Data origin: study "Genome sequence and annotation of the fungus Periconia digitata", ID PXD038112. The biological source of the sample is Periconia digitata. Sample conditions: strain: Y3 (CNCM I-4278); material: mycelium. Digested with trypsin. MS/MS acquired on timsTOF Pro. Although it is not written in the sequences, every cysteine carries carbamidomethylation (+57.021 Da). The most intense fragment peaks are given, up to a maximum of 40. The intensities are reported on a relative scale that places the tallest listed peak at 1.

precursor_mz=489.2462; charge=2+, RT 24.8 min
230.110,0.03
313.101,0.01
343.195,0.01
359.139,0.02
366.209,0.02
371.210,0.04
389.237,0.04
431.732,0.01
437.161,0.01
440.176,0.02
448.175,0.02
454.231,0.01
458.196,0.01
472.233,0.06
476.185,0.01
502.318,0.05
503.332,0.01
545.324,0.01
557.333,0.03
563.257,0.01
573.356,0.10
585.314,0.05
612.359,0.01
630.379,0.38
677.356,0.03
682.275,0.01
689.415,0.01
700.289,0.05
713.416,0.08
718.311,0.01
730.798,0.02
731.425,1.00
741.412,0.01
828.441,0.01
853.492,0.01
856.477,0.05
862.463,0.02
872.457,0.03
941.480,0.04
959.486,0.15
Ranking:
1) N[Deamidated]MTGAIEIK	high
PTMs: deamidation on N1; Molecular formula: C41H72N10O15S; Protein: Uncharacterized protein (PDIGIT_LOCUS11428, A0A9W4XRT3); Residues: 176-184; Organism: Periconia digitata; Observed mass: 976.478 Da; Residues whose order the peaks leave open: I8-K9
Fragment annotation: y3 (389.237), y4 (502.318), y5 (573.356), y6 (630.379), y7 (731.425), y8 (862.463), y8(2+) (431.732), b7 (718.311), y7-18 (713.416), b7-18 (700.289), int. TGA (230.110), int. TGAI (343.195)